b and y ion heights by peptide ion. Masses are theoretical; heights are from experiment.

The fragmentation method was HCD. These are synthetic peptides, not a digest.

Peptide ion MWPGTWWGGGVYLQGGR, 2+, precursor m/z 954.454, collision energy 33
(175.12 0.05) [y1]
(232.14 0.01) [y2]
(289.16 0.13) [y3]
(318.13 0.14) [b2]
(417.22 0.09) [y4]
(530.30 0.09) [y5]
(573.25 0.02) [b5]
(668.33 0.01) [y12++]
(693.37 0.15) [y6]
(792.44 0.04) [y7]
(795.89 0.50) [y15++]
(849.46 0.10) [y8]
(888.93 0.05) [y16++]
(906.48 0.21) [y9]
(963.50 1.00) [y10]
(1149.58 0.74) [y11]
(1335.66 0.21) [y12]
(1436.71 0.04) [y13]
(1493.73 0.07) [y14]
(1590.78 0.20) [y15]

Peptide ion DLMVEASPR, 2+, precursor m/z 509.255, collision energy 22
(229.12 0.66) [b2]
(272.17 0.07) [y2]
(329.68 0.04) [y6++]
(359.20 0.16) [y3]
(360.16 0.61) [b3]
(395.20 0.40) [y7++]
(430.24 0.31) [y4]
(451.74 0.01) [y8++]
(459.23 0.20) [b4]
(559.28 1.00) [y5]
(588.27 0.06) [b5]
(658.35 0.91) [y6]
(746.34 0.02) [b7]
(789.39 0.56) [y7]

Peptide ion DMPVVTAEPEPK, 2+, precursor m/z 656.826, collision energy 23
(244.17 0.02) [y2]
(247.07 0.04) [b2]
(344.13 0.03) [b3]
(443.20 0.04) [b4]
(470.26 0.03) [y4]
(533.79 1.00) [y10++]
(542.26 0.05) [b5]
(599.30 0.03) [y5]
(643.31 0.01) [b6]
(670.34 0.04) [y6]
(771.39 0.11) [y7]
(870.46 0.10) [y8]
(969.53 0.02) [y9]
(1066.58 0.08) [y10]

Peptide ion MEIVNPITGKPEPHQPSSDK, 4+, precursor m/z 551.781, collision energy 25
(147.11 0.12) [y1]
(261.09 0.96) [b2]
(374.17 0.17) [b3]
(448.22 0.46) [y8++]
(469.90 0.04) [y13+++]
(473.24 0.04) [b4]
(533.26 0.21) [y5]
(539.95 0.54) [y15+++]
(557.96 0.08) [b15+++]
(561.26 0.12) [y10++]
(577.96 0.75) [y16+++]
(587.29 0.21) [b5]
(590.31 0.04) [b16+++]
(610.98 0.46) [y17+++]
(648.68 1.00) [y18+++]
(653.82 0.17) [y12++]
(655.34 0.08) [b12++]
(684.34 0.08) [b6]
(691.69 0.38) [y19+++]
(704.35 0.75) [y13++]
(760.89 0.04) [y14++]
(809.42 0.88) [y15++]
(866.44 0.46) [y16++]
(915.97 0.08) [y17++]
(1121.52 0.08) [y10]

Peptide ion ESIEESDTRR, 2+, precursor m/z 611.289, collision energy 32
(175.12 0.69) [y1]
(217.08 0.39) [b2]
(317.67 0.26) [y5++]
(330.17 0.13) [b3]
(331.22 0.03) [y2]
(382.19 0.50) [y6++]
(432.27 0.63) [y3]
(446.71 0.21) [y7++]
(459.21 0.16) [b4]
(503.25 0.36) [y8++]
(546.77 1.00) [y9++]
(588.25 0.06) [b5]
(634.33 0.19) [y5]
(763.37 0.14) [y6]
(790.31 0.05) [b7]
(892.41 0.25) [y7]
(1047.46 0.27) [b9]

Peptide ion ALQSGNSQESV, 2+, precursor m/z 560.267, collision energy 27
(118.09 0.47) [y1]
(185.13 0.34) [b2]
(205.12 1.00) [y2]
(313.19 0.25) [b3]
(334.16 0.08) [y3]
(400.22 0.09) [b4]
(462.22 0.05) [y4]
(549.25 0.04) [y5]
(571.28 0.12) [b6]
(658.32 0.13) [b7]
(786.37 0.19) [b8]
(807.35 0.16) [y8]
(915.42 0.30) [b9]
(935.41 0.06) [y9]
(1002.45 0.09) [b10]

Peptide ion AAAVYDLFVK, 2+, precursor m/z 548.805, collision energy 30
(143.08 0.57) [b2]
(147.11 0.07) [y1]
(214.12 0.56) [b3]
(246.18 0.09) [y2]
(313.19 0.09) [b4]
(392.72 0.03) [y6++]
(393.25 0.08) [y3]
(442.25 0.05) [y7++]
(476.25 0.01) [b5]
(506.33 0.13) [y4]
(621.36 0.19) [y5]
(784.42 1.00) [y6]
(883.49 0.33) [y7]
(954.53 0.43) [y8]
(1025.57 0.04) [y9]

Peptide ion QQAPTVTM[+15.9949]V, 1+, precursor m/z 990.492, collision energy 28
(257.12 0.07) [b2]
(265.12 0.05) [y2]
(328.16 0.15) [b3]
(366.17 0.22) [y3]
(465.24 0.08) [y4]
(526.26 0.03) [b5]
(566.29 0.01) [y5]
(625.33 0.16) [b6]
(663.34 1.00) [y6]
(726.38 0.06) [b7]
(734.38 0.37) [y7]
(862.43 0.01) [y8]
(873.41 0.06) [b8]

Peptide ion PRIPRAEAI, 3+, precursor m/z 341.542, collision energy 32
(132.10 0.12) [y1]
(254.16 0.08) [b2]
(310.70 0.17) [b5++]
(346.22 0.08) [b6++]
(367.25 0.02) [b3]
(410.74 1.00) [b7++]
(446.26 0.08) [b8++]
(820.48 0.02) [b7]

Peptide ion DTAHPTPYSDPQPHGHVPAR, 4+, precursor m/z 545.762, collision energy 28
(175.12 0.05) [y1]
(217.08 0.04) [b2]
(343.21 0.13) [y3]
(360.67 0.08) [b7++]
(365.87 0.32) [y10+++]
(387.21 0.04) [y7++]
(404.21 0.01) [y11+++]
(425.18 0.10) [b4]
(435.74 0.36) [y8++]
(442.20 0.01) [b8++]
(442.28 0.01) [y4]
(485.72 0.03) [b9++]
(499.77 0.01) [y9++]
(519.92 0.09) [y14+++]
(543.23 0.01) [b10++]
(548.29 1.00) [y10++]
(580.26 0.02) [b16+++]
(605.81 0.12) [y11++]
(623.28 0.32) [b6]
(636.36 0.07) [y6]
(649.32 0.48) [y12++]
(655.32 0.03) [y18+++]
(720.33 0.03) [b7]
(730.86 0.12) [y13++]
(773.42 0.01) [y7]
(779.38 0.07) [y14++]
(870.47 0.27) [y8]
(878.43 0.05) [y16++]
(883.39 0.09) [b8]
(970.43 0.01) [b9]
(1085.45 0.10) [b10]

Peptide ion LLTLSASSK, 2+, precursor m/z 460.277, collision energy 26
(227.18 0.21) [b2]
(234.14 0.02) [y2]
(321.18 0.03) [y3]
(328.22 0.05) [b3]
(347.19 0.02) [y7++]
(392.21 0.04) [y4]
(403.73 0.01) [y8++]
(479.25 0.18) [y5]
(592.33 0.14) [y6]
(693.38 1.00) [y7]
(806.46 0.12) [y8]

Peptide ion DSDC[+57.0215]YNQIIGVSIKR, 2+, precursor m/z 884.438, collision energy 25
(175.12 0.21) [y1]
(303.21 0.11) [y2]
(318.09 0.05) [b3]
(416.30 0.06) [y3]
(478.12 0.13) [b4]
(503.33 0.64) [y4]
(564.35 0.02) [y10++]
(602.40 0.11) [y5]
(641.19 0.07) [b5]
(645.88 0.09) [y11++]
(659.42 1.00) [y6]
(725.90 0.57) [y12++]
(755.23 0.10) [b6]
(772.50 0.75) [y7]
(783.41 0.24) [y13++]
(826.92 0.61) [y14++]
(883.29 0.28) [b7]
(885.59 0.31) [y8]
(996.37 0.35) [b8]
(1013.65 0.23) [y9]
(1109.46 0.17) [b9]
(1127.69 0.37) [y10]
(1166.48 0.05) [b10]
(1265.55 0.12) [b11]
(1290.75 0.11) [y11]

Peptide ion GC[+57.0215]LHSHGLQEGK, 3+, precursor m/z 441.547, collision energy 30
(147.11 0.24) [y1]
(204.13 0.69) [y2]
(218.06 0.83) [b2]
(333.18 0.13) [y3]
(346.65 0.19) [b6++]
(375.16 0.25) [b7++]
(384.70 0.12) [y7++]
(428.22 0.34) [y8++]
(431.70 0.16) [b8++]
(461.24 0.15) [y4]
(495.73 0.28) [b9++]
(496.75 1.00) [y9++]
(553.29 0.75) [y10++]
(560.25 0.10) [b10++]
(574.32 0.15) [y5]
(588.76 0.04) [b11++]
(631.34 0.68) [y6]
(633.31 0.05) [y11++]
(692.29 0.04) [b6]
(749.31 0.17) [b7]
(768.40 0.38) [y7]
(855.43 0.57) [y8]
(862.40 0.13) [b8]